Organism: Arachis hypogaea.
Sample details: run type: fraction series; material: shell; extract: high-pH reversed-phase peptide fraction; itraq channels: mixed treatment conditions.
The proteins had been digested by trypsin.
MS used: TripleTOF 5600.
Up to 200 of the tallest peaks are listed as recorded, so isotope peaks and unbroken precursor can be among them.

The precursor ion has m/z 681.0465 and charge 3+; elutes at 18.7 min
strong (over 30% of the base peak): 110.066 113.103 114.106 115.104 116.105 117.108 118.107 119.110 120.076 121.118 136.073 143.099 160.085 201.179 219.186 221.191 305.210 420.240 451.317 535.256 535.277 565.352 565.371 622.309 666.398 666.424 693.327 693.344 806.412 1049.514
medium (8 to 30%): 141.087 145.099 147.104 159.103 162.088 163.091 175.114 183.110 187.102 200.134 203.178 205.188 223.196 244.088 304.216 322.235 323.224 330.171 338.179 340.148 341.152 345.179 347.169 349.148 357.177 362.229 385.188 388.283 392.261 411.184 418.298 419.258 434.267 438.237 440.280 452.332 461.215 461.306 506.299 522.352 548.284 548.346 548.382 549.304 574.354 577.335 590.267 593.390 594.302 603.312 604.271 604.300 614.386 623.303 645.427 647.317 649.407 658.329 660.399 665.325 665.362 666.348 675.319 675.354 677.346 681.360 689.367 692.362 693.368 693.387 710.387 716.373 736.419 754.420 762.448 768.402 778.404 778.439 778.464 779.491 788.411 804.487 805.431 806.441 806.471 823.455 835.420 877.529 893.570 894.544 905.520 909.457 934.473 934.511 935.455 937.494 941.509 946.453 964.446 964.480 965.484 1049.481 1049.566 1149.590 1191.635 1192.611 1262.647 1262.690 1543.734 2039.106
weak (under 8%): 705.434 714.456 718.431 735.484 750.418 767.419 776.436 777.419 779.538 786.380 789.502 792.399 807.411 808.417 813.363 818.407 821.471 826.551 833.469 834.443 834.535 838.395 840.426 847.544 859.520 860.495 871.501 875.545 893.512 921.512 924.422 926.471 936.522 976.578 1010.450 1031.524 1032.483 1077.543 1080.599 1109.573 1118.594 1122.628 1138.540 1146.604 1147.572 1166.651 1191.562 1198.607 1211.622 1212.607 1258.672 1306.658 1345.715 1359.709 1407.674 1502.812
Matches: {"[iTRAQ8plex]-DDSALQDVNLTNK[iTRAQ8plex]": 0.99}
Modifications: an iTRAQ 8-plex tag on the N-terminus and an iTRAQ 8-plex tag on K13
Theoretical neutral mass: 2040.0949 Da
Precursor mass error: +11.2 ppm
Protein's organism: Arachis hypogaea
Order not shown by the fragments: V8-N9
Peak identities:
mz,ion
451.317,y1
565.352,y2
666.398,y3
779.491,y4
420.240,b1
535.277,b2
622.309,b3
693.344,b4
806.412,b5
934.473,b6
1049.514,b7
675.319,b4-H2O
788.411,b5-H2O
1032.483,b7-NH3
594.302,a3
675.354,precursor-NH3^3+
357.177,internal LQD
305.210,cleaved tag
113.103,tag reporter
114.106,tag reporter
115.104,tag reporter
116.105,tag reporter
117.108,tag reporter
118.107,tag reporter
119.110,tag reporter
121.118,tag reporter
807.411,b5 isotope
808.417,b5 2nd isotope